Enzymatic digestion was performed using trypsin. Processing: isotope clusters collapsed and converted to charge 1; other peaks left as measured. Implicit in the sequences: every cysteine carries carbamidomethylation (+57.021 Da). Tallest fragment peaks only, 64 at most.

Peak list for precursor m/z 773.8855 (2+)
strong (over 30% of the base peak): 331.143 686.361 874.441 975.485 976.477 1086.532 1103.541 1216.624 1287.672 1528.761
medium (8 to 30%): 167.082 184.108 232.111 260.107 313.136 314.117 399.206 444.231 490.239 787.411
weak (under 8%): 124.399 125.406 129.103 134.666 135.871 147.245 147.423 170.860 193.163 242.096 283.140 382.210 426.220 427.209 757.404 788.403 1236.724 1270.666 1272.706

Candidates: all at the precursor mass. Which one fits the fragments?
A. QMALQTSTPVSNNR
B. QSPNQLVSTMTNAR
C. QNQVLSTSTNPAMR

A, namely QMALQTSTPVSNNR.

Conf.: high
Annotation: 232.111 = a2 | 242.096 = b2-H2O | 260.107 = b2 | 313.136 = b3-H2O | 314.117 = b3-NH3 | 331.143 = b3 | 426.220 = b4-H2O | 427.209 = b4-NH3 | 444.231 = b4 | 490.239 = y4 | 686.361 = y6 | 787.411 = y7 | 874.441 = y8 | 975.485 = y9 | 1086.532 = y10-NH3 | 1103.541 = y10 | 1216.624 = y11 | 1287.672 = y12